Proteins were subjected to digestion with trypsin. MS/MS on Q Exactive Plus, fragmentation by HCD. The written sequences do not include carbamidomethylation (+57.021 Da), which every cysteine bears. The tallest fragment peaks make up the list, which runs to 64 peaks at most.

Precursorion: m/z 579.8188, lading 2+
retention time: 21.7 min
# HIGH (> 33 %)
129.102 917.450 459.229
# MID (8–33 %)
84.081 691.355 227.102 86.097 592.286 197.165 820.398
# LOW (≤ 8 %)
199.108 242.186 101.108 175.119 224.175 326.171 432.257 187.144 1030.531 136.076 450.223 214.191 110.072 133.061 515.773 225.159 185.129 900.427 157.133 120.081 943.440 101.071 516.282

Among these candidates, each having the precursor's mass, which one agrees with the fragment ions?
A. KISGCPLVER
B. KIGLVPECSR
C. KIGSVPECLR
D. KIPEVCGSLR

KIPEVCGSLR, labeled D. The b and y ion matches total 6 for A, 6 for B, 6 for C and 10 for D.

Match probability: 99%
Annotation:
  175.119 y1
  432.257 y4
  592.286 y5
  691.355 y6
  820.398 y7
  917.450 y8
  459.229 y8 2+
  1030.531 y9
  515.773 y9 2+
  242.186 b2
  900.427 y8-NH3
  450.223 y8-H2O 2+
  224.175 b2-H2O
  225.159 b2-NH3
  101.108 a1
  214.191 a2
  199.108 int PE-CO
  227.102 int PE
  326.171 int PEV
  84.081 imm K-NH3
  86.097 imm L/I